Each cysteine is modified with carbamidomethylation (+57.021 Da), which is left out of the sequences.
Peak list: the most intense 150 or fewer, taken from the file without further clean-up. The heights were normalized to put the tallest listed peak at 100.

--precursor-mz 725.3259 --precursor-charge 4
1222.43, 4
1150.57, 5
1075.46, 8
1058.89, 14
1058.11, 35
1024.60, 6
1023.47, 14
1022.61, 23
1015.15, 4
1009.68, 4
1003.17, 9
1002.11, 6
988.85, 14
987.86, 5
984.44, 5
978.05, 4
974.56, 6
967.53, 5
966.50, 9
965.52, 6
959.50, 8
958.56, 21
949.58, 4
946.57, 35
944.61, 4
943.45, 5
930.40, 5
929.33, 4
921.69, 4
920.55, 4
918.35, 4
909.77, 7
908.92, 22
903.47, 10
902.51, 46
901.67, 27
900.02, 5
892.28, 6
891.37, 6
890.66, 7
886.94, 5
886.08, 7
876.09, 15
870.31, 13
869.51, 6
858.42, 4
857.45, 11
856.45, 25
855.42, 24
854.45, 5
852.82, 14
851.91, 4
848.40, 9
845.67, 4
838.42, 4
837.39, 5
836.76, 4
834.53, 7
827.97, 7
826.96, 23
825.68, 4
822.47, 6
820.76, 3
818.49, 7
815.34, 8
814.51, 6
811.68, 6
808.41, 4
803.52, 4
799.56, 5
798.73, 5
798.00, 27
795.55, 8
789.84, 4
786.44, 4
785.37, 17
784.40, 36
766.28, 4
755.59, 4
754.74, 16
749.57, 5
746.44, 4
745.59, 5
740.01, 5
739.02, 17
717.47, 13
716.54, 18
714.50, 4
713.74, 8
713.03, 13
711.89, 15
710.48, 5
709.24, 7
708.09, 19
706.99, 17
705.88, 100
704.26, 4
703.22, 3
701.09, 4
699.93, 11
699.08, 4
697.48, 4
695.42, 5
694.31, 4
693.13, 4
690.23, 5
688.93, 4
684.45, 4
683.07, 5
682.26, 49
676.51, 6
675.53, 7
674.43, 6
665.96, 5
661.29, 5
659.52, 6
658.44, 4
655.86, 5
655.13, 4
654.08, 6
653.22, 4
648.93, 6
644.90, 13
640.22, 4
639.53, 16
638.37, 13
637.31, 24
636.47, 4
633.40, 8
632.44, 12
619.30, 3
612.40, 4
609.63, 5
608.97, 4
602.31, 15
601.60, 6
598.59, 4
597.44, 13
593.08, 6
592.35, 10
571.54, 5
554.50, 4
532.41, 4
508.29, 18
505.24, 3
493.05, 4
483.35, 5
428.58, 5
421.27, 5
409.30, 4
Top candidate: FCREEDDELREYCLQAFESFVR
Conf.: 99%
Mods: only the fixed ones | Molecular formula: C125H184N34O42S2 | Calculated mass: 2897.2749 Da | Matched intensity: 31% | Cleavages seen: 7 of 21 | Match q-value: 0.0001 | Residues whose order the peaks leave open: F1-L9, R10-L14, F20-R22
Fragment annotation:
y3 +FVR	421.27
y4 +S	508.29
y5 +E	637.31
y6 +F	784.40
y7 +A	855.42
y13^2+	852.82
b14^2+	958.56
b14^3+	639.53
b15^3+ +Q	682.26
b16^2+ +A	1058.11
b16^3+	705.88
b18^3+ +FE	798.00
b19^3+ +S	826.96
y8-NH3	966.50
b15^2+ or y16-H2O^2+	1022.61
y6 isotope	785.37
y8-NH3 isotope	967.53

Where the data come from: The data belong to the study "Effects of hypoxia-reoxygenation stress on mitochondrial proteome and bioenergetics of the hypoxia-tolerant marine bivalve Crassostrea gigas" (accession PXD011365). The biological material was derived from Magallana gigas. Sample conditions: material: gill mitochondria; extract: phosphoprotein-enriched mitochondrial proteins. Digest: trypsin. Fragment tolerance: 0.5 m/z.